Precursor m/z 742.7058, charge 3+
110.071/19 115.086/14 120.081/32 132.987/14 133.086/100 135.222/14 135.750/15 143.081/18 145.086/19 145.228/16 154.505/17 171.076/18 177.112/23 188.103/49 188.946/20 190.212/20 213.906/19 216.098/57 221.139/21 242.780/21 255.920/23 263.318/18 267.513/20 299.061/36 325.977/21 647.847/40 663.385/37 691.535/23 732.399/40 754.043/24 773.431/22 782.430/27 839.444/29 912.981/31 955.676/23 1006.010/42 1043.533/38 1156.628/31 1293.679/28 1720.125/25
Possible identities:
  NTGEFDVAVHLHTDVETTLK - fairly high
PTMs: none | Chemical formula: C97H152N26O34 | Calculated mass: 2225.0964 Da | Precursor mass error: -0.4 ppm | Bonds covered: 7 of 19 | Precursor neutral mass: 2225.096 Da | Stretches of unproven order: N1-T2, G3-E4, D6-V7, A8-V9, H12-K20
Annotated peaks:
- 1043.533: y9
- 1156.628: y10
- 1293.679: y11
- 732.399: y13^2
- 839.444: y15^2
- 912.981: y16^2
- 1006.010: y18^2
- 216.098: b2
- 188.103: a2
- 110.071: H immonium
- 120.081: F immonium

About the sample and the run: Enzyme: trypsin.